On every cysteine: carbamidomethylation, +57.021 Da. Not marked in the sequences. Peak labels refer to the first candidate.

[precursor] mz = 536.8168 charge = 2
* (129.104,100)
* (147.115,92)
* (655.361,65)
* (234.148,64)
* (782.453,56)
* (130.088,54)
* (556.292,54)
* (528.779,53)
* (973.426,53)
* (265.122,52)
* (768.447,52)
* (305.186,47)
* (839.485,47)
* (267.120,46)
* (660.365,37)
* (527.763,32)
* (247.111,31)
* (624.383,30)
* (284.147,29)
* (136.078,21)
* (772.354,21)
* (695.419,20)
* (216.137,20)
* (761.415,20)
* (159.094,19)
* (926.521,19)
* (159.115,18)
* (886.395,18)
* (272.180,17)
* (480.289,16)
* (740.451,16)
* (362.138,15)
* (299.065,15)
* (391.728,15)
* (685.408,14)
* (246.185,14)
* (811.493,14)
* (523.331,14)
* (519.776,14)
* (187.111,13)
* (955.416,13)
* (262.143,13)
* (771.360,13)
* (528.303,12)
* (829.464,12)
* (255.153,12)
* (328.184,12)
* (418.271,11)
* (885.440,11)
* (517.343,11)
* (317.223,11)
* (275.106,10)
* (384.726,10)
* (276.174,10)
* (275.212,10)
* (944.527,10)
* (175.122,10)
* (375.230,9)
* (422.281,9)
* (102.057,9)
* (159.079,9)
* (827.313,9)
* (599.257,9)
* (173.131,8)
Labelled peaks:
y1	147.115
y2	234.148
y3	305.186
y4	418.271
y5	517.343
b5	556.292
b6	655.361
b6++	328.184
b7	768.447
b7++	384.726
b8	839.485
b9	926.521
y1-H2O	129.104
y1-NH3	130.088
y2-H2O	216.137
a7	740.451
a8	811.493
precursor-NH3++	528.303
Match: RAVNDVIASK, probability 0.99
Matched intensity: 44% | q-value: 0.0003 | Neutral mass: 1071.619 Da | Stretches of unproven order: R1-D5
Probably mixed in: EYSATTFKK [z=2] - y2 275.212, y3 422.281, y4 523.331, y5 624.383, y6 695.419, y7 782.453

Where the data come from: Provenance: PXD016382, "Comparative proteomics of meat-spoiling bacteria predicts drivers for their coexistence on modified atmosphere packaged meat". The sample: material: bacterial cells; medium: meat simulation medium; time: exponential growth phase. Protease: trypsin. Fragmentation by HCD; spectra measured on Q Exactive HF-X.